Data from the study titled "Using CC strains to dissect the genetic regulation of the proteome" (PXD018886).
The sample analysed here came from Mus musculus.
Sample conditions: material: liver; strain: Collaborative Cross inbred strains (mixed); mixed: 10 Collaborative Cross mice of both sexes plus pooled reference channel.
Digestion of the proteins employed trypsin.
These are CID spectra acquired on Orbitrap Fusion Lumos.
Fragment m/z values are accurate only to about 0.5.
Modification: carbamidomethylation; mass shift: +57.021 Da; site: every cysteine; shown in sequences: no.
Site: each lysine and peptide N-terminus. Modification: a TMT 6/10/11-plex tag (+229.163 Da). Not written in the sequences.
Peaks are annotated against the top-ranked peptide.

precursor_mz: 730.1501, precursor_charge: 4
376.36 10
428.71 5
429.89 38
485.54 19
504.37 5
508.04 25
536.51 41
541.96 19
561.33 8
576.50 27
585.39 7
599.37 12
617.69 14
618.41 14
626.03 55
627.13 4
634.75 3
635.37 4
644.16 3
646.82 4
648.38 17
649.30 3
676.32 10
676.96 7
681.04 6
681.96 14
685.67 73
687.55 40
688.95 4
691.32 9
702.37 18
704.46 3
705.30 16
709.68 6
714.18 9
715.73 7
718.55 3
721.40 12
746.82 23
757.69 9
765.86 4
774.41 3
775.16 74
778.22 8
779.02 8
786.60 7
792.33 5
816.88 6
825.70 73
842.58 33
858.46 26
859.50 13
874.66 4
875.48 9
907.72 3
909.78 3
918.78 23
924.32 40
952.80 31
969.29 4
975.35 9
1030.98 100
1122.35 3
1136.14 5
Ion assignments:
376.36 → y1 +K
504.37 → y2 +Q
561.33 → y3 +G
648.38 → y4 +S
858.46 → y6 +PI
429.89 → y6++
508.04 → y7++ +R
536.51 → y8++ +G
746.82 → y11++ +EQY
775.16 → y12++ +G
825.70 → y13++ +T
875.48 → y14++ +V
918.78 → y15++ +S
975.35 → y16++ +L
721.40 → y18+++ +VL
428.71 → b6++
485.54 → b7++ +L
541.96 → b8++ +L
585.39 → b9++ +S
685.67 → b11++ +VT
714.18 → b12++ +G
778.22 → b13++ +E
842.58 → b14++ +Q
924.32 → b15++ +Y
952.80 → b16++ +G
1030.98 → b17++ +R
687.55 → b17+++
757.69 → b19+++ +PI
676.32 → b11-H2O++
649.30 → y4 13C
859.50 → y6 13C
Ranking:
  HSSTDVLLSVTGEQYGRPISGQK [secure]
Modified residues: only the fixed ones; Molecular formula: C121[13C]8H211N33[15N]2O41; Error: +0.1 ppm; Bond coverage: 17 of 22; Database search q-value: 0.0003; Protein match: Stromal cell-derived factor 2 (Sdf2, Q9DCT5); Observed mass: 2916.571 Da